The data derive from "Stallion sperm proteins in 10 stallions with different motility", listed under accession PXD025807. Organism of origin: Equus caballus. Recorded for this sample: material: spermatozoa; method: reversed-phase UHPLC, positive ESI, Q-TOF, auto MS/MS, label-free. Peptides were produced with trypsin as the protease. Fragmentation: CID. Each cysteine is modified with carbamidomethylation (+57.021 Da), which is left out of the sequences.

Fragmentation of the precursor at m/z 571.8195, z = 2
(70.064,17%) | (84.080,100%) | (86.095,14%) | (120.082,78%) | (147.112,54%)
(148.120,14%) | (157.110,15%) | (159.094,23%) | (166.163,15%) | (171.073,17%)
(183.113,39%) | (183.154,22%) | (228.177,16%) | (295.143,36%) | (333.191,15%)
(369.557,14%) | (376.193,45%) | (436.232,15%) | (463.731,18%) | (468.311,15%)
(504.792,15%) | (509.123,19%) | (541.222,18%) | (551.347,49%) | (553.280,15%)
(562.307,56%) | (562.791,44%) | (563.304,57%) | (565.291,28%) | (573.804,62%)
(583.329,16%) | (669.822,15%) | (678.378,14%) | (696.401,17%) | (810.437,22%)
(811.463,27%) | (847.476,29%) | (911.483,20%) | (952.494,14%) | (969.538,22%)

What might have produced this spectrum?
RLEPSLNWK
Reliability: almost certain

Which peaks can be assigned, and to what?
147.112 is y1; 333.191 is y2; 696.401 is b6; 810.437 is b7; 563.304 is prec-NH3 2+; 70.064 is imm. P; 84.080 is imm. K-NH3; 86.095 is imm. L/I; 159.094 is imm. W

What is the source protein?
Outer dynein arm-docking complex subunit 2 (ODAD2, F6UYH7), residues 366 to 374.

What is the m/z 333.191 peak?
m/z 333.191 is identified as y2, representing the last 2 residues (WK), charge 1+.

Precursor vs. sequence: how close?
The calculated m/z equals 571.8195; accordingly, the error equals 0.0 ppm.